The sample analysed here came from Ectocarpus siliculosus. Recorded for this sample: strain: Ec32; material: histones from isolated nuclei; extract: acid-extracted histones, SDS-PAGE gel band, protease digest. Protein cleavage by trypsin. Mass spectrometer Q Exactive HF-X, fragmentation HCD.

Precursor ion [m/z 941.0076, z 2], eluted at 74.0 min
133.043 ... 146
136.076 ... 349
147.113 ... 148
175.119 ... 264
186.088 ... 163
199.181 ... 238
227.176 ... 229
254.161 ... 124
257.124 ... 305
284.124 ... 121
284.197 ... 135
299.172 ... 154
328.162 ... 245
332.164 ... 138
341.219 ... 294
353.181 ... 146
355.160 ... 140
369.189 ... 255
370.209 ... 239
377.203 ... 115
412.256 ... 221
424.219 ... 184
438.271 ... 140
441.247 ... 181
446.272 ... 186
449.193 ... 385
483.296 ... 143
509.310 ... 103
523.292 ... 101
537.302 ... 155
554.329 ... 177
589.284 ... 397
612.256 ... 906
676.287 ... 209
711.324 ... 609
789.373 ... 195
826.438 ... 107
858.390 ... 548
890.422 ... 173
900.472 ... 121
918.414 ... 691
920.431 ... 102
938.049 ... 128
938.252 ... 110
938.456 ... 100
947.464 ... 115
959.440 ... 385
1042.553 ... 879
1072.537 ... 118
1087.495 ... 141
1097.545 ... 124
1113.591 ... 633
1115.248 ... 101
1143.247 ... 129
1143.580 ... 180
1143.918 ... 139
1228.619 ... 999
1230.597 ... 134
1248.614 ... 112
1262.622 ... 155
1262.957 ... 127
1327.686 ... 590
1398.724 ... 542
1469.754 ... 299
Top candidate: LLNAAAVDAPEQLEGLTR (confidence 0.99)
Monoisotopic mass: 1880.0003 Da | Mass error: +0.2 ppm | Explained intensity: 43% | Organism: Ectocarpus siliculosus
Peak annotations:
175.119 → y1
199.181 → a2
227.176 → b2
257.124 → internal-NAA
284.124 → internal-DAP
299.172 → internal-LNA
328.162 → internal-NAAA
341.219 → b3
355.160 → internal-PEQ
370.209 → internal-LNAA
412.256 → b4
446.272 → y4
483.296 → b5
537.302 → b6-NH3
554.329 → b6
1042.553 → y9
1113.591 → y10
1228.619 → y11
1327.686 → y12
1398.724 → y13
1469.754 → y14